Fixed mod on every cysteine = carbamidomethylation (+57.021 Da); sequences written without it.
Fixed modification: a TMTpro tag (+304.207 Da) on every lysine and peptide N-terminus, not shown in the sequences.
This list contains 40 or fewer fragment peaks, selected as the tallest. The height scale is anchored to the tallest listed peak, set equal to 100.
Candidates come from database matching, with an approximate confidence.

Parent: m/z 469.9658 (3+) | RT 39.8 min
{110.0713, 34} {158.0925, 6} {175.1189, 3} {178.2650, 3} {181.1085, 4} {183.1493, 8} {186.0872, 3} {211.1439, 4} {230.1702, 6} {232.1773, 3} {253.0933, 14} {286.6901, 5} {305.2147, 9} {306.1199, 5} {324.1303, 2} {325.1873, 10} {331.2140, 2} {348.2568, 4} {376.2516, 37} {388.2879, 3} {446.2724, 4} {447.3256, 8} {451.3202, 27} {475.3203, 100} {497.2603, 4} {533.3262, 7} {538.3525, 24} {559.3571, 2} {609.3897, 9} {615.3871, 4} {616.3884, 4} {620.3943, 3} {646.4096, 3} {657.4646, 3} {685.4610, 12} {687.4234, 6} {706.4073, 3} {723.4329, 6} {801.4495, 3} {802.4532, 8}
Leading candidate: AVPLNASK (confident, 99%)
Mods: only the fixed ones
Elemental formula: C51[13C]14H112N12[15N]4O17
Error: +0.9 ppm
Neutral mass: 1406.876 Da
Order taken from the database: P3-L4
Marked peaks:
{110.0713, 34} [?] {158.0925, 6} [int. NA-28] {175.1189, 3} [?] {178.2650, 3} [?] {181.1085, 4} [?] {183.1493, 8} [int. PL-28] {186.0872, 3} [int. NA] {211.1439, 4} [int. PL] {230.1702, 6} [?] {232.1773, 3} [?] {253.0933, 14} [?] {286.6901, 5} [?] {305.2147, 9} [tag ion] {306.1199, 5} [?] {324.1303, 2} [?] {325.1873, 10} [int. PLN] {331.2140, 2} [?] {348.2568, 4} [a1] {376.2516, 37} [b1] {388.2879, 3} [?] {446.2724, 4} [?] {447.3256, 8} [a2] {451.3202, 27} [y1] {475.3203, 100} [b2] {497.2603, 4} [?] {533.3262, 7} [?] {538.3525, 24} [y2] {559.3571, 2} [?] {609.3897, 9} [y3] {615.3871, 4} [?] {616.3884, 4} [?] {620.3943, 3} [?] {646.4096, 3} [?] {657.4646, 3} [a4] {685.4610, 12} [b4] {687.4234, 6} [?] {706.4073, 3} [y4-17] {723.4329, 6} [y4] {801.4495, 3} [?] {802.4532, 8} [?]

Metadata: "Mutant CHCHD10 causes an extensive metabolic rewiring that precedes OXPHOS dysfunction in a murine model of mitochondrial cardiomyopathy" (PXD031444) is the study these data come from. In terms of species, the sample is from Mus musculus. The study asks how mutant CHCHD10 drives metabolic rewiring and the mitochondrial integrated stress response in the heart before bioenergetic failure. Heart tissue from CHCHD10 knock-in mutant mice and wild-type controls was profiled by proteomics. Cleavage enzyme: trypsin. The instrument in this experiment was Orbitrap Fusion Lumos; ions were fragmented by HCD.